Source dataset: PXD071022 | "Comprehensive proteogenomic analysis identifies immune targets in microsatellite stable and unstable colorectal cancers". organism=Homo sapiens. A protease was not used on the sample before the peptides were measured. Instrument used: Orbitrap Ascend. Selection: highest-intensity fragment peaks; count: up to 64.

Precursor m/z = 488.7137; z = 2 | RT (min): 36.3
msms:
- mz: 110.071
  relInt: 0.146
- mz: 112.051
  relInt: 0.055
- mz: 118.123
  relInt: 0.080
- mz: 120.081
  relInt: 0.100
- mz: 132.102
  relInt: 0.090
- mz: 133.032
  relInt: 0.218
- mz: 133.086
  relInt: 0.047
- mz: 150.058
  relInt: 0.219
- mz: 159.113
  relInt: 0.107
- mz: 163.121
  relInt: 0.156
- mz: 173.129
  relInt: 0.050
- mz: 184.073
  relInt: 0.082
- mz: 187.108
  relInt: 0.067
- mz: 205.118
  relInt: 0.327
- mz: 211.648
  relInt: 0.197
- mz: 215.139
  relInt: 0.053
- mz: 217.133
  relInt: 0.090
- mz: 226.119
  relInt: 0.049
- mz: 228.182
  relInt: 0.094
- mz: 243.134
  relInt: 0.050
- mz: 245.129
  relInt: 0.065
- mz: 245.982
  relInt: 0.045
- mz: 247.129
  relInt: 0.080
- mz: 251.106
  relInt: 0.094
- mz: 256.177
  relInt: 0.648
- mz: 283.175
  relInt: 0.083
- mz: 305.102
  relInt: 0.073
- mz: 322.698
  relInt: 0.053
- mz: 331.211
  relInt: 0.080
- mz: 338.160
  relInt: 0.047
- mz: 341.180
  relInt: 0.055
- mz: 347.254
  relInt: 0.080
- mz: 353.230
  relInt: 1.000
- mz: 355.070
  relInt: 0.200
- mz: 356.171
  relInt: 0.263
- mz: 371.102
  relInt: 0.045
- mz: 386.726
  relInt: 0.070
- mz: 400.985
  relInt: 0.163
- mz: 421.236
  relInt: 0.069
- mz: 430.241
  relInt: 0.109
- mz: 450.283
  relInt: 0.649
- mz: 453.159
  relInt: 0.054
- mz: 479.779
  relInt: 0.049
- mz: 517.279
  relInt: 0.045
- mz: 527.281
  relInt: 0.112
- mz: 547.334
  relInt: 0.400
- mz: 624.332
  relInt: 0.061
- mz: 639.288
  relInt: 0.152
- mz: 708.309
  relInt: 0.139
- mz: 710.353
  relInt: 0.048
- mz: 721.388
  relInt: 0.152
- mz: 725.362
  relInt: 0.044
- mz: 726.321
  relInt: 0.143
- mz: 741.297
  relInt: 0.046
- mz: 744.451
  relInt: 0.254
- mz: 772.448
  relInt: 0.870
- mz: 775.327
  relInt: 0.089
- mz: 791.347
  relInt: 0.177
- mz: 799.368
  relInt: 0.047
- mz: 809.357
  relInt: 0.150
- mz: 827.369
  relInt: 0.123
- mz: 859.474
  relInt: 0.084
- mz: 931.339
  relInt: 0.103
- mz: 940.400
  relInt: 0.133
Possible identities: {"FAHPADSTM": "99%"}
PTMs: none; Theoretical neutral mass: 975.4120 Da; Mass error: +0.8 ppm; Explained intensity: 17%; Bonds covered: 4 of 8; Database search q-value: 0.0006; Observed mass: 975.413 Da; Order taken from the database: F1-H3, P4-D6
Annotation:
m/z 356.17: b3
m/z 150.06: y1
m/z 639.29: b6
m/z 809.36: b8-H2O
m/z 110.07: imm(H)
m/z 726.32: b7
m/z 708.31: b7-H2O
m/z 827.37: b8
m/z 120.08: imm(F)
m/z 251.11: y2
m/z 799.37: a8
m/z 338.16: b3-H2O
Likely interfering peptide: RVPPPPQSV/2 at m/z 488.78, with y2 205.12, b2 256.18, b3 353.23, b4 450.28, y5 527.28, b5 547.33, y6 624.33, y7 721.39, b7 772.45, b8 859.47